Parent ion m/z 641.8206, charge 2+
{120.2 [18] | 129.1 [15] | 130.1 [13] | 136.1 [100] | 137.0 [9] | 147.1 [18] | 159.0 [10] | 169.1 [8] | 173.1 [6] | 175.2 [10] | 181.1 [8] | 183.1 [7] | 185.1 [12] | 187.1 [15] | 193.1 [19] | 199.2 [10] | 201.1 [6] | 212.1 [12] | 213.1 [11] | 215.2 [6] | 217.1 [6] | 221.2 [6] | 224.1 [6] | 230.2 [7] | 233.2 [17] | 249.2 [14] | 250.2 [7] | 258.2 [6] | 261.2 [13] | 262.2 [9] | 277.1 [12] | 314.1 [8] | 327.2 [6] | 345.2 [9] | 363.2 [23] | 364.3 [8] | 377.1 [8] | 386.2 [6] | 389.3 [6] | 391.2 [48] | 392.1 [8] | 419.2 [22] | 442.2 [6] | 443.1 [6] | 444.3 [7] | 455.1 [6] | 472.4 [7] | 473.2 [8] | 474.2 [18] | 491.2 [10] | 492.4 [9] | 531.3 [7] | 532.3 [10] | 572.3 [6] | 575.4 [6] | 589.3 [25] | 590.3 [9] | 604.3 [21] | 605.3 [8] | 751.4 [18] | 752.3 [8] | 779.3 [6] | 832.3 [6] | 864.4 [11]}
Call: (pyro)-QSGYLFIQTDK
Match probability: 0.99
Mods: cyclisation to pyroglutamate on the N-terminus | Calculated monoisotopic mass: 1281.6241 Da | Mass error: +2.0 ppm | Taxon: Mus musculus | Precursor neutral mass: 1281.627 Da
Marked peaks: 129.1 y1-H2O, 136.1 imm Y, 147.1 y1, 181.1 b2-H2O, 199.2 b2, 262.2 y2, 345.2 y3-H2O, 363.2 y3, 364.3 y3 isotope, 391.2 a4, 419.2 b4, 473.2 y4-H2O, 491.2 y4, 532.3 b5, 604.3 y5, 605.3 y5 isotope, 751.4 y6, 752.3 y6 isotope, 864.4 y7

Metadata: This sample is of Mus musculus origin. Measured on Orbitrap Fusion Lumos. Low-resolution MS/MS; allow 0.5 m/z on fragment masses.